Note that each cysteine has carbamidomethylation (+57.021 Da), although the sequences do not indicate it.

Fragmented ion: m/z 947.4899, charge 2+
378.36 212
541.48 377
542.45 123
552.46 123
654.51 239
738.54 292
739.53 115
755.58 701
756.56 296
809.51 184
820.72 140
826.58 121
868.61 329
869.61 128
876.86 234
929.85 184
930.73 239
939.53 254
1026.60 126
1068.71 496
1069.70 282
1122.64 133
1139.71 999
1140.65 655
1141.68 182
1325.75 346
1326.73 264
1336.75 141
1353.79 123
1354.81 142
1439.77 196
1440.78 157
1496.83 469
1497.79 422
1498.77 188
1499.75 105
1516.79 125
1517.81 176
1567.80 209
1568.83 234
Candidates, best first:
1. AALAAGNWAEALTLYSSGK - 0.99
Chemical formula: C85H132N22O27 | Theoretical neutral mass: 1892.9632 Da | Precursor error: +1.1 ppm | Explained intensity: 81% | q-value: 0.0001 | Residues whose order the peaks leave open: L3-A4, E10-A11, L12-T13, S16-K19
Peak identities:
378.36 212 y4+
541.48 377 y5+
542.45 123 y5+ M+1
552.46 123 b7-NH3+
654.51 239 y6+
738.54 292 y7-NH3+ or b8-NH3+
739.53 115 none
755.58 701 y7+ or b8+
756.56 296 none
809.51 184 b9-NH3+
820.72 140 none
826.58 121 b9+
868.61 329 y8+
869.61 128 y8+ M+1
876.86 234 y17++
929.85 184 none
930.73 239 none
939.53 254 none
1026.60 126 b11+
1068.71 496 y10+
1069.70 282 y10+ M+1
1122.64 133 b12-NH3+
1139.71 999 y11+
1140.65 655 y11+ M+1
1141.68 182 none
1325.75 346 y12+
1326.73 264 y12+ M+1
1336.75 141 b14-NH3+
1353.79 123 b14+
1354.81 142 none
1439.77 196 y13+
1440.78 157 y13+ M+1
1496.83 469 y14+
1497.79 422 y14+ M+1
1498.77 188 none
1499.75 105 none
1516.79 125 b15+
1517.81 176 none
1567.80 209 y15+
1568.83 234 y15+ M+1

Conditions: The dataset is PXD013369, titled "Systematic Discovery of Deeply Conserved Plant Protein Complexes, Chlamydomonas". This sample is of Chlamydomonas reinhardtii origin. Sample details: run type: fraction series; material: whole cells; fraction: 50. Proteolytic enzyme: trypsin. Fragmentation by CID. Expect fragment mass errors of up to 0.5 m/z.